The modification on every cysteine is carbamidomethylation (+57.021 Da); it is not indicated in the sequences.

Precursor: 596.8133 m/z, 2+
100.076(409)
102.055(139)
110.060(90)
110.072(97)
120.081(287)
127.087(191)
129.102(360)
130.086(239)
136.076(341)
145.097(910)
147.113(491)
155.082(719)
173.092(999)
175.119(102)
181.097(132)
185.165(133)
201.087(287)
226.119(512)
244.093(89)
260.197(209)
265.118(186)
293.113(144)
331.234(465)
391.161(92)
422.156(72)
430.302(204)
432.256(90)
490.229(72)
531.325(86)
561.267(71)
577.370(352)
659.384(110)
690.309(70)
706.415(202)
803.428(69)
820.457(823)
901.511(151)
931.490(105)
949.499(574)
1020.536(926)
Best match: TAAENEFVALK [90%]
Chemical formula: C53H85N13O18; Monoisotopic mass: 1191.6136 Da; Precursor error: -1.3 ppm; Cleavages seen: 9 of 10; Precursor neutral mass: 1191.612 Da; Order not shown by the fragments: T1-A2
Peak assignments:
- y1, 147.11
- y2, 260.20
- y3, 331.23
- y4, 430.30
- y5, 577.37
- y6, 706.42
- y7, 820.46
- y8, 949.50
- y9, 1020.54
- b2, 173.09
- y1-18, 129.10
- y1-17, 130.09
- y7-17, 803.43
- y8-18, 931.49
- b2-18, 155.08
- b3-18, 226.12
- a2, 145.10
- int. AE, 201.09
- int. EN, 244.09
- int. NEF, 391.16
- int. NEFV, 490.23
- E immonium, 102.06
- F immonium, 120.08

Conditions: The sample was prepared from Nicotiana benthamiana. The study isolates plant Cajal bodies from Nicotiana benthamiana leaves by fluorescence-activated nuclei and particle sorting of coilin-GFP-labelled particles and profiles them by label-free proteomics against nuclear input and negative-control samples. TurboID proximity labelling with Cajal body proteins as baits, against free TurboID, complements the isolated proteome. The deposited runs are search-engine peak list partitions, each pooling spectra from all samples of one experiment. Sample details: material: leaf; extract: streptavidin-enriched biotinylated proteins; treatment: biotin labelling; method: Q Exactive HF, top7; pooled peak list. Proteins were proteolysed with trypsin. Processing: isotope clusters collapsed and converted to charge 1; other peaks left as measured.